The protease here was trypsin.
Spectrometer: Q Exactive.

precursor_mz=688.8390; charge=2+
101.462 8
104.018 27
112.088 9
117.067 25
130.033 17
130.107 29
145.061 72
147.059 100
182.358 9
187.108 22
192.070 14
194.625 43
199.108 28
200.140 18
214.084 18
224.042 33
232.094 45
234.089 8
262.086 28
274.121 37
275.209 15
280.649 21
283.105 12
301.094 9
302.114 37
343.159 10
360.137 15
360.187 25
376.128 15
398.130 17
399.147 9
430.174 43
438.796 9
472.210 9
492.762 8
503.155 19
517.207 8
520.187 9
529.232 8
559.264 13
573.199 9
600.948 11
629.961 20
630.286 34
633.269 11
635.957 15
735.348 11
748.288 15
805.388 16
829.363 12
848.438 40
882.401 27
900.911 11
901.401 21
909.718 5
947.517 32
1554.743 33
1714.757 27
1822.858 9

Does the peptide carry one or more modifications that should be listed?
Negative.

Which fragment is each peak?
275.209 -> y2, 735.348 -> y6, 848.438 -> y7, 947.517 -> y8, 302.114 -> b2, 430.174 -> b3, 529.232 -> b4, 274.121 -> a2

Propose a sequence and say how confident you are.
DWQVISEEDKK, 99%

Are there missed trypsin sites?
The sequence shows 1: after K10.

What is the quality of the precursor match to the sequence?
From the calculated m/z, 688.8383, an error of +1.1 ppm follows.

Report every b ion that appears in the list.
b2, b3 and b4.

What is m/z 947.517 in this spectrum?
The m/z 947.517 peak is y8, meaning the last 8 residues (VISEEDKK), charge 1+.